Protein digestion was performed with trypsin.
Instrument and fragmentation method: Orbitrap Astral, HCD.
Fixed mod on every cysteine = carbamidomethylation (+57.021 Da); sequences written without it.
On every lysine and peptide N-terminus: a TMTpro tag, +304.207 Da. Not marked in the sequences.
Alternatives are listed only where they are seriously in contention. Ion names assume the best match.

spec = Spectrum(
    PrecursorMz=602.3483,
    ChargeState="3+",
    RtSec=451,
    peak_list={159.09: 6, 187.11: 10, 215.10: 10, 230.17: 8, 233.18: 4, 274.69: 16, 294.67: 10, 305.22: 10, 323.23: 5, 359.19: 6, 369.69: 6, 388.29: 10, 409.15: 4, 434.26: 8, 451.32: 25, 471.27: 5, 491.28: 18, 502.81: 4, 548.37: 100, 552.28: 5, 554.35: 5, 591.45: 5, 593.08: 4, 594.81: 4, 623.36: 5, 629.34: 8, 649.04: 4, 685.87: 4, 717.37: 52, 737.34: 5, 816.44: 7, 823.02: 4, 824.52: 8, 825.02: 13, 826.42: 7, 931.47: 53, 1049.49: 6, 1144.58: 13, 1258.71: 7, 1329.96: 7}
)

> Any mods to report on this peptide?
Negative.

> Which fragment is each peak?
int VD-CO 187.11, int VD 215.10, y2^2 274.69, intact tag 305.22, b1 434.26, y1 451.32, b2 491.28, y2 548.37, b4 717.37, b5 816.44, b6 931.47, b8 1144.58

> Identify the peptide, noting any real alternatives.
EGPEVDVNLPK
How sure: high, 99%

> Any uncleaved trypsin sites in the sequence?
No site was missed.

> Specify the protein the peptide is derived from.
Neuroblast differentiation-associated protein AHNAK (AHNAK, Q09666), residues 765 to 775.

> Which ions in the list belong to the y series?
y1 and y2.

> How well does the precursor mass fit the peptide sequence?
With a calculated m/z of 602.3482, the error comes to +0.2 ppm.